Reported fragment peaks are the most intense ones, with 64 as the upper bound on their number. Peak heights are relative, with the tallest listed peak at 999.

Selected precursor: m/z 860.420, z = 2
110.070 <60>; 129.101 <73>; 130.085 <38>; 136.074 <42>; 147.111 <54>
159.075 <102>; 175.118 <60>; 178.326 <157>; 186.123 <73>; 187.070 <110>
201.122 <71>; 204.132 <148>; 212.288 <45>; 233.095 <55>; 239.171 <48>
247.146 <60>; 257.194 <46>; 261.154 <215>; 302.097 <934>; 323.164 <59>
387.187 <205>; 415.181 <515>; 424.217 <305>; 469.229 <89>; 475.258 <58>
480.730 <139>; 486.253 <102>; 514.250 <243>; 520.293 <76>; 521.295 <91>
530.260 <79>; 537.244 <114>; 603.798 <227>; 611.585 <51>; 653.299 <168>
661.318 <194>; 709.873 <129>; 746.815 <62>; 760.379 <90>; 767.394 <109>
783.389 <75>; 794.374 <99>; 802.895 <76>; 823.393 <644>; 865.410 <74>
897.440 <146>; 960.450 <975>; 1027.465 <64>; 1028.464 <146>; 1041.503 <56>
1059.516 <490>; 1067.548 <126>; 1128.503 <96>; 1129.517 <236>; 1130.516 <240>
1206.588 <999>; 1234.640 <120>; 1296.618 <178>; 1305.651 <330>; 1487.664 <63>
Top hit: DADLVFVHGINDYGGK
Reliability: high
PTMs: none
Calculated mass: 1718.8264 Da
Matched intensity: 77%
Backbone bonds with an ion: 13 of 15
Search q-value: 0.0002
Order not fixed by the main ion series: G9-I10, N11-D12
Peak annotations:
110.070 <60> = H immonium; 129.101 <73> = y1-H2O; 130.085 <38> = y1-NH3; 136.074 <42> = Y immonium; 147.111 <54> = y1
159.075 <102> = a2; 175.118 <60> = ?; 178.326 <157> = ?; 186.123 <73> = y2-H2O; 187.070 <110> = b2
201.122 <71> = ?; 204.132 <148> = y2; 212.288 <45> = ?; 233.095 <55> = ?; 239.171 <48> = ?
247.146 <60> = int(VF); 257.194 <46> = ?; 261.154 <215> = y3; 302.097 <934> = b3; 323.164 <59> = ?
387.187 <205> = a4; 415.181 <515> = b4; 424.217 <305> = y4; 469.229 <89> = ?; 475.258 <58> = ?
480.730 <139> = y9^2+; 486.253 <102> = a5; 514.250 <243> = b5; 520.293 <76> = ?; 521.295 <91> = ?
530.260 <79> = y10^2+; 537.244 <114> = ?; 603.798 <227> = y11^2+; 611.585 <51> = ?; 653.299 <168> = ?
661.318 <194> = b6; 709.873 <129> = y13^2+; 746.815 <62> = ?; 760.379 <90> = b7; 767.394 <109> = y14^2+
783.389 <75> = ?; 794.374 <99> = ?; 802.895 <76> = y15^2+; 823.393 <644> = y8; 865.410 <74> = ?
897.440 <146> = b8; 960.450 <975> = y9; 1027.465 <64> = ?; 1028.464 <146> = ?; 1041.503 <56> = y10-H2O
1059.516 <490> = y10; 1067.548 <126> = b10; 1128.503 <96> = ?; 1129.517 <236> = ?; 1130.516 <240> = ?
1206.588 <999> = y11; 1234.640 <120> = ?; 1296.618 <178> = b12; 1305.651 <330> = y12; 1487.664 <63> = ?

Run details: Organisms in this study: Yarrowia lipolytica and Rhodotorula toruloides. Sample conditions: strain: IFO0880; material: cells; method: label-free data-dependent acquisition, Orbitrap Fusion Lumos. Digested with trypsin. Which fragmentation method? HCD.